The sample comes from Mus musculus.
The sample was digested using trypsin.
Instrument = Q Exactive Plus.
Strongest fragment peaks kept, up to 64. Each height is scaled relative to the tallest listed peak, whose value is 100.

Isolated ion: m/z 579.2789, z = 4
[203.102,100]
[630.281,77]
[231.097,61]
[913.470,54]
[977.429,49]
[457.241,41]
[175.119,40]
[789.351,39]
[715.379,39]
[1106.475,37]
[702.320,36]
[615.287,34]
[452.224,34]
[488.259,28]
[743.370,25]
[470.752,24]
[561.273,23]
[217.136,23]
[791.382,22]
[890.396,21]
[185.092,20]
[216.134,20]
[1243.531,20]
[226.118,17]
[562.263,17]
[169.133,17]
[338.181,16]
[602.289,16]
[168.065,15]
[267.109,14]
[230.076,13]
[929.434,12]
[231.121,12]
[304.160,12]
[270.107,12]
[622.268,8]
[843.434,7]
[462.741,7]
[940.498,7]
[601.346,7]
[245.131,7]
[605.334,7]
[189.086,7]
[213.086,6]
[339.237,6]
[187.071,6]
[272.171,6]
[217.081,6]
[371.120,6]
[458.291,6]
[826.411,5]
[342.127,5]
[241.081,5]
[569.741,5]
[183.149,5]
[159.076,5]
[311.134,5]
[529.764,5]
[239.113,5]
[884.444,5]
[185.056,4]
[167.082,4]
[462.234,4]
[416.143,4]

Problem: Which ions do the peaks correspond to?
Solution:
m/z 159.076: int. GT
m/z 175.119: y1
m/z 187.071: int. EG
m/z 189.086: int. TS
m/z 203.102: a2
m/z 213.086: b2-H2O
m/z 216.134: int. SK
m/z 217.081: int. ES
m/z 231.097: b2
m/z 239.113: int. HE-CO
m/z 267.109: int. HE
m/z 338.181: y2
m/z 339.237: int. KPL
m/z 342.127: b3-H2O
m/z 452.224: y3
m/z 615.287: y4
m/z 622.268: y10(2+)
m/z 702.320: y5
m/z 789.351: y6
m/z 791.382: y13(2+)
m/z 890.396: y7
m/z 977.429: y8
m/z 1106.475: y9
m/z 1243.531: y10

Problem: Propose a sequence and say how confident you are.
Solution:
  TEEGTSKPLKHESTSSYNYR (confident)

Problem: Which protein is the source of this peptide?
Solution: Inositol 1,4,5-trisphosphate-gated calcium channel ITPR1 (Itpr1, P11881), residues 1155 to 1174.

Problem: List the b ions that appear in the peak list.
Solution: b2.

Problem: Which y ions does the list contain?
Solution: y1, y2, y3, y4, y5, y6, y7, y8, y9, y10 and y13.

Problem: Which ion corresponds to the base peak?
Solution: For m/z 203.102, the assignment is a2: the first 2 residues (TE), charge 1+, minus CO.